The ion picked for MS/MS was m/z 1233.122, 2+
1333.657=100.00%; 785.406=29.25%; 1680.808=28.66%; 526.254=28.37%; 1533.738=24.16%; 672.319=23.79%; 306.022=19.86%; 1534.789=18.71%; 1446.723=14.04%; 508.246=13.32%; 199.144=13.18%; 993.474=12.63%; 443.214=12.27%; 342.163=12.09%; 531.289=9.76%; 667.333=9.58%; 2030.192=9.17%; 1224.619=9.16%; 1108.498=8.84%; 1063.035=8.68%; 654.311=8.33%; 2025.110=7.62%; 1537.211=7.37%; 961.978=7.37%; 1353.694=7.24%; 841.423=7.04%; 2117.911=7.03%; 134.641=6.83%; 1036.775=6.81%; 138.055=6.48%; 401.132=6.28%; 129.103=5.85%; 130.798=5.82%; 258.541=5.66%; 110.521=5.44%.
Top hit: [Acetyl]-AIDTTQLFSLPKDFWEQEVR
Confidence in the match: 0.40
Other contenders: anything else (confidence 0.60)
Neutral mass: 2464.229 Da
Identified fragments: 199.144 = a2 | 342.163 = b3 | 443.214 = b4 | 526.254 = b5-H2O | 531.289 = y4 | 654.311 = b6-H2O | 667.333 = y10++ | 672.319 = b6 | 785.406 = b7 | 993.474 = y7 | 1108.498 = y8 | 1224.619 = precursor-NH3++ | 1333.657 = y10 | 1446.723 = y11 | 1680.808 = y13

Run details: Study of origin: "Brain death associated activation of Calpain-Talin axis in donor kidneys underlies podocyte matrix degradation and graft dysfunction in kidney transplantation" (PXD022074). The biological source of the sample is Homo sapiens. Recorded for this sample: run type: fraction series; material: kidney cortex biopsy, pooled; fraction: gel slice 11. Enzyme: trypsin. For these measurements the instrument was Q Exactive HF.